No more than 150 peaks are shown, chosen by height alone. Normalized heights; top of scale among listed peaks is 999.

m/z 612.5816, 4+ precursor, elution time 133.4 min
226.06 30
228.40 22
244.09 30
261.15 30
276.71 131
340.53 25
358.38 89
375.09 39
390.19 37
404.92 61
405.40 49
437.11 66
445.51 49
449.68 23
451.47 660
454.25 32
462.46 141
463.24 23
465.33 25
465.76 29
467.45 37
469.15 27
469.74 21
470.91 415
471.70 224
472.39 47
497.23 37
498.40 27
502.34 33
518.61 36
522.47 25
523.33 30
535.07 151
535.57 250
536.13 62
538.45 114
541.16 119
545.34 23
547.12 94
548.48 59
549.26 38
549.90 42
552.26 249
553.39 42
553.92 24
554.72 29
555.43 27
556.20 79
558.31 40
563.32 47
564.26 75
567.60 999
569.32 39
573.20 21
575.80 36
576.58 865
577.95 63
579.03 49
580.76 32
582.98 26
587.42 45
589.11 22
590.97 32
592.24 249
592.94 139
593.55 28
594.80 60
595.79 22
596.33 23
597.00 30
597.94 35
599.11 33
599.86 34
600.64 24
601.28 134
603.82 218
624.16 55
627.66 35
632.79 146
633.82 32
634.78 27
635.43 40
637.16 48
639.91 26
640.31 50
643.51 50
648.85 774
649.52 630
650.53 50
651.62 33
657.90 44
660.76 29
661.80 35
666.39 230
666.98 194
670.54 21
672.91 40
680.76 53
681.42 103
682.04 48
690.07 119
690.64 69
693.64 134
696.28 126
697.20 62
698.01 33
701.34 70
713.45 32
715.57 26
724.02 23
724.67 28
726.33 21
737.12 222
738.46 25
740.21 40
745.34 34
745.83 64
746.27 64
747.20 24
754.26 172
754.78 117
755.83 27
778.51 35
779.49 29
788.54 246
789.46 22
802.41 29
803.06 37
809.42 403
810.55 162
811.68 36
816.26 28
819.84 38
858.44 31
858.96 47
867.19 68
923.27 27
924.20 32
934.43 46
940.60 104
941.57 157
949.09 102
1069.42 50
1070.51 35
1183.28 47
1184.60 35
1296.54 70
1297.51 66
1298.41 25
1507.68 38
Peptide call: [TMTpro]-FEDLMENLPLPEYTK[TMTpro]
Chance of being right: 99%
Chemical formula: C100[13C]14H177N19[15N]4O33S
Calculated monoisotopic mass: 2446.2951 Da
Bonds covered: 10 of 14
Protein: Lysine-specific demethylase 3B (Kdm3b, Q6ZPY7)
Residues: 1503-1517
Precursor neutral mass: 2446.297 Da
Ion assignments: y1 +K[TMTpro] = 451.47; y2 +T = 552.26; y2^2 = 276.71; y3 +Y = 715.57; y3^2 = 358.38; y5 +PE = 941.57; y7^2 +PL = 576.58; y8^2 +L = 632.79; y9^2 +N = 690.07; y10^2 +E = 754.78; b3 +[TMTpro]-FED = 696.28; b4 +L = 809.42; b5 +M = 940.60; b5^2 = 470.91; b7^2 +EN = 592.24; b8^2 +L = 648.85; y7-18^2 = 567.60; b3 13C = 697.20; b4 13C = 810.55

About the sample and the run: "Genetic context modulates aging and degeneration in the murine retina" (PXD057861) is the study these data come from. Species sampled: Mus musculus. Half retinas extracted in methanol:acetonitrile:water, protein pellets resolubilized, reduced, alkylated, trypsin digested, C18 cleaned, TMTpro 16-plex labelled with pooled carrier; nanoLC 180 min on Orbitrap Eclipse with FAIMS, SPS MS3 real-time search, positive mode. Experimental condition: material: retina; mixed conditions: nine mouse strains at 4, 12 and 18 months, both sexes, plus pooled carrier channel. Digestion: trypsin. Data were collected with CID fragmentation on Orbitrap Eclipse. Fragment m/z values are accurate only to about 0.5.